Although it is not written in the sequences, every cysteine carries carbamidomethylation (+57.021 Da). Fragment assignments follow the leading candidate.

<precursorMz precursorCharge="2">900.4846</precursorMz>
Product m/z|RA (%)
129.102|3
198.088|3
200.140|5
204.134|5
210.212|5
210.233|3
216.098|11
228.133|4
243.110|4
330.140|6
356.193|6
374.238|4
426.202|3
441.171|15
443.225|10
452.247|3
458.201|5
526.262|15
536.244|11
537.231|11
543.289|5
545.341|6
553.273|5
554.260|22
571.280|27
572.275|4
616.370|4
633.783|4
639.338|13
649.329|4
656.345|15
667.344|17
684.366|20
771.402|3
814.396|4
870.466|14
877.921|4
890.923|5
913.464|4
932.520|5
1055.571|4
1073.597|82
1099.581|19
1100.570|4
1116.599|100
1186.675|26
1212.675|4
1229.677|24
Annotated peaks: 204.134 [y2]; 374.238 [y4]; 545.341 [y5]; 616.370 [y6]; 932.520 [y10]; 1116.599 [y12]; 1229.677 [y13]; 216.098 [b3]; 458.201 [b5]; 571.280 [b6]; 684.366 [b7]; 129.102 [y1-H2O]; 1099.581 [y12-NH3]; 1212.675 [y13-NH3]; 198.088 [b3-H2O]; 441.171 [b5-NH3]; 553.273 [b6-H2O]; 554.260 [b6-NH3]; 667.344 [b7-NH3]; 543.289 [a6]; 200.140 [internal-NI-CO]; 228.133 [internal-NI]; 243.110 [internal-QN]; 330.140 [internal-SQN]; 356.193 [internal-QNI]; 443.225 [internal-SQNI]
Suggested sequence: GASQNIIPSSTGAAK[Carbamyl]AVGK, probability 0.90
PTMs: carbamylation on K15
Elemental formula: C75H130N24O27
Monoisotopic mass: 1798.9537 Da
Precursor error: +0.5 ppm
Share of listed intensity explained: 58%
Bond coverage: 9 of 18
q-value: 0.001
Neutral mass: 1798.955 Da
Order taken from the database: G1-S3, Q4-N5, P8-S9, S10-A13, A16-V17, G18-K19

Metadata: Proteolytic enzyme: trypsin. Acquired on Q Exactive with HCD.